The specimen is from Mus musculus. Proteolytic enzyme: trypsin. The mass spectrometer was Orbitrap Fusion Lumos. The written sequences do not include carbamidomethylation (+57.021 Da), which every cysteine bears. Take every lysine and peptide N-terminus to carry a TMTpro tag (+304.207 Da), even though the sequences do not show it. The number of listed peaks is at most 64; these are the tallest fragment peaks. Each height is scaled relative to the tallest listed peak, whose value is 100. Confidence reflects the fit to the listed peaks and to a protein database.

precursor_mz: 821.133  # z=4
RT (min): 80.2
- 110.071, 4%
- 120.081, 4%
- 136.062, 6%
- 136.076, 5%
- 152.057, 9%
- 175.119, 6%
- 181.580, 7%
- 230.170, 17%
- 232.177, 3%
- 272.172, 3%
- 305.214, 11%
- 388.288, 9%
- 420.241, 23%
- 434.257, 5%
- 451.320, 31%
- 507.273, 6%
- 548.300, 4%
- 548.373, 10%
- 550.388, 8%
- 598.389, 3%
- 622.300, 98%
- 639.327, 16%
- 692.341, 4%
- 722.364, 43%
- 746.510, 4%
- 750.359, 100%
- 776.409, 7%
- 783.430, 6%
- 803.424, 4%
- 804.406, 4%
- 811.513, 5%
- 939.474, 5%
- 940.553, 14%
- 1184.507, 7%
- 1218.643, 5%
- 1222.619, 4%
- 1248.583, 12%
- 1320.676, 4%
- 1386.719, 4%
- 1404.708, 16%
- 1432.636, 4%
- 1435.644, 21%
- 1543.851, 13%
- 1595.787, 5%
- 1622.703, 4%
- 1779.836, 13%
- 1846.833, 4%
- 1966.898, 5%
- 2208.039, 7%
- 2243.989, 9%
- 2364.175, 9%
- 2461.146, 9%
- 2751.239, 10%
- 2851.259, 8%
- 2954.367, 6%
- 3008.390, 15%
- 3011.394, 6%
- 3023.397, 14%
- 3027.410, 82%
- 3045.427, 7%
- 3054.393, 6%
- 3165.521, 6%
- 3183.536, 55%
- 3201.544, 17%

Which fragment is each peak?
y1 +K	451.32
y4 +FGR	811.51
y5 +E	940.55
y7 +YD	1218.64
y9 +GE	1404.71
b1 +E	434.26
b2 +N	548.30
b4 +VE	776.41
b5 +Y	939.47
b10	1595.79
y13-H3PO4	1846.83
b8-NH3	1320.68
b12-H3PO4	1779.84
b16-H3PO4	2243.99
immonium F	120.08
immonium Y	136.08
tag ion	305.21

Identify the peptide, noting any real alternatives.
ENVEYIEREES(ph)DGEYDEFGRK
Confidence: confident
Could also be: none

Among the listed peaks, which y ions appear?
y1, y4, y5, y7 and y9.

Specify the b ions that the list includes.
b1, b2, b4, b5 and b10.